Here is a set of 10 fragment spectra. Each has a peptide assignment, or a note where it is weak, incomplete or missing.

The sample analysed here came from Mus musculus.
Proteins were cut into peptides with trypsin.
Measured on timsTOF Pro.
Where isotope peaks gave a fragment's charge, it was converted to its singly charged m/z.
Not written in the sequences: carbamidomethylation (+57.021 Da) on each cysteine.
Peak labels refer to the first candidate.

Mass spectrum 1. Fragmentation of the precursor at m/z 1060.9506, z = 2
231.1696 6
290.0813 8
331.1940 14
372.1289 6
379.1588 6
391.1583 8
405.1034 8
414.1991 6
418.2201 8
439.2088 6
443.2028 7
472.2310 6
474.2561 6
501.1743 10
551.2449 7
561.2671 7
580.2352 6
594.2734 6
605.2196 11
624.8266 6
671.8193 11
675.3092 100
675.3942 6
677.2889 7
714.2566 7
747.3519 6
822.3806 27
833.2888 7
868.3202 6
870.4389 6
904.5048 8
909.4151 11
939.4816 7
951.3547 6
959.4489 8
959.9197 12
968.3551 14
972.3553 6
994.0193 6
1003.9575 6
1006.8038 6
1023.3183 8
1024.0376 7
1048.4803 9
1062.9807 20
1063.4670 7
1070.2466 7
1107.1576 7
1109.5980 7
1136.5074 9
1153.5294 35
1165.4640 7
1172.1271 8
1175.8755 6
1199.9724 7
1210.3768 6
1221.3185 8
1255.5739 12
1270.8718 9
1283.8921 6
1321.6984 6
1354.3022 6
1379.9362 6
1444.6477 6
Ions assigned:
331.1940	y3
418.2201	y4
675.3092	y6
822.3806	y7
909.4151	y8
1153.5294	y10
959.9197	y16^2
605.2196	b5
968.3551	b8
1136.5074	y10-NH3
951.3547	b8-NH3
405.1034	int CED
Assignment: N[Deamidated]SICEDFTPFSFPCSPSK
Match confidence: 0.90

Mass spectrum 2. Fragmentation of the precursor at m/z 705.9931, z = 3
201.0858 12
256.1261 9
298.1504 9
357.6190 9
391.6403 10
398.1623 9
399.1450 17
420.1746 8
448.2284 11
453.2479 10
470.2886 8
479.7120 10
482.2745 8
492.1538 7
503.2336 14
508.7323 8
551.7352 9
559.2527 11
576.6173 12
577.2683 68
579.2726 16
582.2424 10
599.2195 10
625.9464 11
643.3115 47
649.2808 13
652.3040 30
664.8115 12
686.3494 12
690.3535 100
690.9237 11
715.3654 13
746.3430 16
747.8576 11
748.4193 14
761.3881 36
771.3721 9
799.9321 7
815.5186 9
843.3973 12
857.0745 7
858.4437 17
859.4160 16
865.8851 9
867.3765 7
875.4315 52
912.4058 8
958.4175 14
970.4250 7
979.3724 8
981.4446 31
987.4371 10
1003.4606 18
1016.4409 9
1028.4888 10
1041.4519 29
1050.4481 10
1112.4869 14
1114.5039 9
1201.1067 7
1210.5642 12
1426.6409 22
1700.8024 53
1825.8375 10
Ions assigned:
448.2284	y3
577.2683	y4
690.3535	y5
761.3881	y6
875.4315	y7
859.4160	y14^2
201.0858	b2
399.1450	b4
652.3040	b6
912.4058	b8
1041.4519	b9
1112.4869	b10
1426.6409	b13
559.2527	y4-H2O
987.4371	y8-NH3
1700.8024	y14-NH3
256.1261	a3
643.3115	int PRPYE
Assignment: EAT[Dehydrated]DPRPYEAENAIESWR
Match confidence: 0.50
Lower-ranked matches: EATD[Dehydrated]PRPYEAENAIESWR, probability 0.35

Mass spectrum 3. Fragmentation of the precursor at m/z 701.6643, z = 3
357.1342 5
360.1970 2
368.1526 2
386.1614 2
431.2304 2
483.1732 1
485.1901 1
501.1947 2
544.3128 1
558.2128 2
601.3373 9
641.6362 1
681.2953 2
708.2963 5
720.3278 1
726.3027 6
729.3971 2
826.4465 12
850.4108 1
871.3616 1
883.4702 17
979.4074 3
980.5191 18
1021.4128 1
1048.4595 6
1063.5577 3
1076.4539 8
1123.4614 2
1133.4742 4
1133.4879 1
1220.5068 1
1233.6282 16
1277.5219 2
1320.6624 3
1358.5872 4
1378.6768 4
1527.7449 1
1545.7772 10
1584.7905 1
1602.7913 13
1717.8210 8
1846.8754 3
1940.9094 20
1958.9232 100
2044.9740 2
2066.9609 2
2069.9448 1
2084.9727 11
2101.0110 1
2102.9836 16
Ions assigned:
1545.7772	y13
1602.7913	y14
1717.8210	y15
386.1614	b3
501.1947	b4
558.2128	b5
1527.7449	y13-H2O
1584.7905	y14-H2O
850.4108	y15-H2O^2
368.1526	b3-H2O
2102.9836	prec
Assignment: EQQN[Deamidated]GFNYLSDTVKEMAK
Match confidence: 0.25

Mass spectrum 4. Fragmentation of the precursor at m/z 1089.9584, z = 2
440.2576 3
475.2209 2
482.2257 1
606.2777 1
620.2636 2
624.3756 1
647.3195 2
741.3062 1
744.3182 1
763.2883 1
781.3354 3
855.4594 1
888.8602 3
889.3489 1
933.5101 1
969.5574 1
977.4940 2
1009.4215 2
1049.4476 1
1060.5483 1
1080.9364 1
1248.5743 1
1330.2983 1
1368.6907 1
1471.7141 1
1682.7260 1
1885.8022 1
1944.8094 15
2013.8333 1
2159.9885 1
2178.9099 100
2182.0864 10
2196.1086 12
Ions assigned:
741.3062	y6
888.8602	y15^2
1944.8094	y17
647.3195	b6
1049.4476	b10
1682.7260	b15
2013.8333	b18
2178.9099	prec
Assignment: YAPAPFGEGHPEYPFSDEF with a sodium ion in place of a proton (+21.982 Da) (unlocalised)
Match confidence: 0.40

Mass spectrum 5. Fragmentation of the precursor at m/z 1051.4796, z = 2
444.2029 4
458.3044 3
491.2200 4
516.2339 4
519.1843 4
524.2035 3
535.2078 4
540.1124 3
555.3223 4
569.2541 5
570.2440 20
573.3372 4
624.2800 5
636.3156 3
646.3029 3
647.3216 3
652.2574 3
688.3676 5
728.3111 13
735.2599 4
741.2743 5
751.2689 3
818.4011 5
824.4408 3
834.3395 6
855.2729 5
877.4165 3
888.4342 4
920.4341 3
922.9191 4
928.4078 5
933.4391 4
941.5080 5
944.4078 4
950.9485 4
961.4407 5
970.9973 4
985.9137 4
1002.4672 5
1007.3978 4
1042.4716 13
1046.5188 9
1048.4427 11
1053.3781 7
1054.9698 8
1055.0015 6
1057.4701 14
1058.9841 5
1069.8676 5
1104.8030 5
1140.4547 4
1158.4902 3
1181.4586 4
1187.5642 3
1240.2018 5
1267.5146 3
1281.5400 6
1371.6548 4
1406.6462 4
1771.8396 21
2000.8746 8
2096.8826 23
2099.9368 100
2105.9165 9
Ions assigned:
458.3044	y4
573.3372	y5
688.3676	y6
1771.8396	y17
950.9485	y18^2
570.2440	b6
728.3111	b8
928.4078	b10
555.3223	y5-H2O
877.4165	y17-H2O^2
1042.4716	prec-H2O^2
Assignment: SNEPAASAAEEEVEDDALVR
Match confidence: 0.85

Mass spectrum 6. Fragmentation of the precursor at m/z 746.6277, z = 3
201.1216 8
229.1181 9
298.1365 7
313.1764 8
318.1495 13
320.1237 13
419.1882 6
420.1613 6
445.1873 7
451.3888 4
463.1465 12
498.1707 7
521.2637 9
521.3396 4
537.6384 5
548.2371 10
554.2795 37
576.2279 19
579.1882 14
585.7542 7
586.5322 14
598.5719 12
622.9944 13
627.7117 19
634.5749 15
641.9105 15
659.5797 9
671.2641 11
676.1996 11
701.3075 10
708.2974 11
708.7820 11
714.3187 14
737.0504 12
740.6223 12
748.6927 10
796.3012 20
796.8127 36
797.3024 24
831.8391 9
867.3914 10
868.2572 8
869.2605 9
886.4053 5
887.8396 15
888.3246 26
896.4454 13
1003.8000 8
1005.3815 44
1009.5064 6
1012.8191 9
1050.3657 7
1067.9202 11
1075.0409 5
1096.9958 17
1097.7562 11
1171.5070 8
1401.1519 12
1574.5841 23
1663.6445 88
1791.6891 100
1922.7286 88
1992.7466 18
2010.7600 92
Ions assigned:
554.2795	y4
585.7542	y10^2
796.3012	y13^2
831.8391	y14^2
1791.6891	y15
1922.7286	y16
1005.3815	y17^2
229.1181	b2
576.2279	b5
867.3914	y7-NH3
1574.5841	y13-NH3
887.8396	y15-NH3^2
1992.7466	y17-NH3
298.1365	b3-H2O
1050.3657	b9-H2O
201.1216	a2
548.2371	a5
740.6223	prec-H2O^3
445.1873	int NQMA
Assignment: DISMEACCTDGNQMANQHR
Match confidence: 0.90

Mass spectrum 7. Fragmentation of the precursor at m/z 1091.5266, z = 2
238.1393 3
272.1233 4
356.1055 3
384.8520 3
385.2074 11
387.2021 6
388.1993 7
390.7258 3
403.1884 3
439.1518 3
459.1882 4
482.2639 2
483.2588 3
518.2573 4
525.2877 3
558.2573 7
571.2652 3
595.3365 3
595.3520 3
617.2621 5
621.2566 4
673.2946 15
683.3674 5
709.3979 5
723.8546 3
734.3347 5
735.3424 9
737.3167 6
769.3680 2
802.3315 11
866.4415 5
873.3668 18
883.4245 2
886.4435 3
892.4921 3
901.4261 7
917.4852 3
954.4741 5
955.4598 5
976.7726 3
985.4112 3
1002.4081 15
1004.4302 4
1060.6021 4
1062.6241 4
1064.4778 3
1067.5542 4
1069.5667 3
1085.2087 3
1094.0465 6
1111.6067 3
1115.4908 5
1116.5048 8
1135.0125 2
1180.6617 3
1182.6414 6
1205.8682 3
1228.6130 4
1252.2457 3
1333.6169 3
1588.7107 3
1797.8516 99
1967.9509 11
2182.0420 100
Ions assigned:
387.2021	y3
558.2573	y5
673.2946	y6
802.3315	y7
873.3668	y8
1002.4081	y9
1115.4908	y10
1797.8516	y16
1967.9509	y18
272.1233	b3
385.2074	b4
482.2639	b5
595.3520	b6
883.4245	b8
954.4741	b9
1067.5542	b10
1180.6617	b11
2182.0420	prec
Assignment: DVGLPLCQALLEAEN[Deamidated]GNPDR
Match confidence: 0.98

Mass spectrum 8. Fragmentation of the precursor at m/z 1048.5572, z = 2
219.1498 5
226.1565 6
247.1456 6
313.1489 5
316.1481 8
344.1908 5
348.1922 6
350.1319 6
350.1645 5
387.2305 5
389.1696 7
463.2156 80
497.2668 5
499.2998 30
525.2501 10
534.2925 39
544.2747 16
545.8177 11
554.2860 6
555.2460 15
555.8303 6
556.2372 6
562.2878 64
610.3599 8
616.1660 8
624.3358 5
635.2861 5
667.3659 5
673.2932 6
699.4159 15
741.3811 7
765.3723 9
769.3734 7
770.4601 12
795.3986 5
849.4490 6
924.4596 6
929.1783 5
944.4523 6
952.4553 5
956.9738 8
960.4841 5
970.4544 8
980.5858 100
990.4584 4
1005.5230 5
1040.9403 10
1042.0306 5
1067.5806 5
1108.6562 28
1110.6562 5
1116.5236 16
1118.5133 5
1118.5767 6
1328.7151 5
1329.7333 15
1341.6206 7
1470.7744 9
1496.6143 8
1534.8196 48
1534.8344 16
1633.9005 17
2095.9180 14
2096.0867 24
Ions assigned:
499.2998	y5
699.4159	y7
770.4601	y8
980.5858	y10
1108.6562	y11
1534.8196	y15
1633.9005	y16
247.1456	b2
348.1922	b3
463.2156	b4
562.2878	b5
1116.5236	b10
545.8177	y11-H2O^2
544.2747	b5-H2O
970.4544	b9-H2O
219.1498	a2
534.2925	a5
316.1481	int VTD
555.2460	int PDDVQ
Assignment: FVTDVPDDVQPIASLPGVAR
Match confidence: 0.90

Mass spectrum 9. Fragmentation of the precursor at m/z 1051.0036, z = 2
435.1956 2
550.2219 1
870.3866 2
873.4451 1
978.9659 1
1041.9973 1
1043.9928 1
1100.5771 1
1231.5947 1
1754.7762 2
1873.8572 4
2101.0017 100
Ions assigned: no ion series assigned
Assignment: unknown

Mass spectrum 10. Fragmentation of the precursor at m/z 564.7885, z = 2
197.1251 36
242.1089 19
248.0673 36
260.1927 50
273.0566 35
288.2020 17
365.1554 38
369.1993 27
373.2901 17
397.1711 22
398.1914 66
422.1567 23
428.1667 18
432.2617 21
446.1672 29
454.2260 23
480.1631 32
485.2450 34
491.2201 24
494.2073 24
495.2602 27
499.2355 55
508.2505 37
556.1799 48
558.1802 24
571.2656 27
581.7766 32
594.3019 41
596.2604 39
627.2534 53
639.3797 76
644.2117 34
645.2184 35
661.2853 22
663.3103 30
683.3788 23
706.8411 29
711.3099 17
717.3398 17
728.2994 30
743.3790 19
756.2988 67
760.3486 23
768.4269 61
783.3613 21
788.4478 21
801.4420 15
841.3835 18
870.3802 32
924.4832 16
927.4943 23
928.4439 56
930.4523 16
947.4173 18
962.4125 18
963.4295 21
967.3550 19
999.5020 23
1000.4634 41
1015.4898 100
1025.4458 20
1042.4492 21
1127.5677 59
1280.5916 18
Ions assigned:
260.1927	y2
639.3797	y5
768.4269	y6
928.4439	y7
1015.4898	y8
508.2505	y8^2
627.2534	b5
756.2988	b6
499.2355	y8-H2O^2
728.2994	a6
556.1799	int CEHE
Assignment: LSCEHELLK
Match confidence: 0.99